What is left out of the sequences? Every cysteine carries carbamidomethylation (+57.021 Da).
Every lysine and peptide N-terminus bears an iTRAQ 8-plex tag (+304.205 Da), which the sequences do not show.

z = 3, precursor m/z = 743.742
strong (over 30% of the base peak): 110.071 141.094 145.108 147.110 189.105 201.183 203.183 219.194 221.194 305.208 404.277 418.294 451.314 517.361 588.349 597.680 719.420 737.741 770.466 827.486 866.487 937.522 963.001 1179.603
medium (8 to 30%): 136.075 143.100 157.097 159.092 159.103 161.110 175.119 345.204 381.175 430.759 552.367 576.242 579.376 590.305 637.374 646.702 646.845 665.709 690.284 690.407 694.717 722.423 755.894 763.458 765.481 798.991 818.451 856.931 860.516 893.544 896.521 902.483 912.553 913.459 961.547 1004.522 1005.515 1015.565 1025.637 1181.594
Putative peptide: VLSDFALGKGGHFGSE (almost certain, 99%)
Chemical formula: C87[13C]14H157N25[15N]2O29 | Source protein: CBS domain-containing protein (PHATRDRAFT_47178, B7G2R8) | Protein positions: 167-182 | Precursor neutral mass: 2228.204 Da
Ion assignments: 576.242 [y5] | 690.284 [y7] | 1179.603 [y9] | 590.305 [y9++] | 646.845 [y10++] | 755.894 [y12++] | 856.931 [y14++] | 913.459 [y15++] | 404.277 [b1] | 517.361 [b2] | 719.420 [b4] | 866.487 [b5] | 937.522 [b6] | 770.466 [b9++] | 798.991 [b10++] | 827.486 [b11++] | 737.741 [precursor-H2O+++] | 110.071 [immonium H] | 305.208 [intact tag]

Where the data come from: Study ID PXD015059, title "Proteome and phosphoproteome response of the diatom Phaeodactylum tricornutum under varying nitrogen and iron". The sample originates from Phaeodactylum tricornutum. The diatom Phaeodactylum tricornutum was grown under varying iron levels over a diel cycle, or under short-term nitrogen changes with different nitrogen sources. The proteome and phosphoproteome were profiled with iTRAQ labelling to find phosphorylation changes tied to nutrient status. Sample details: material: cells. Cleaved with trypsin. Instrument used: LTQ Orbitrap Velos.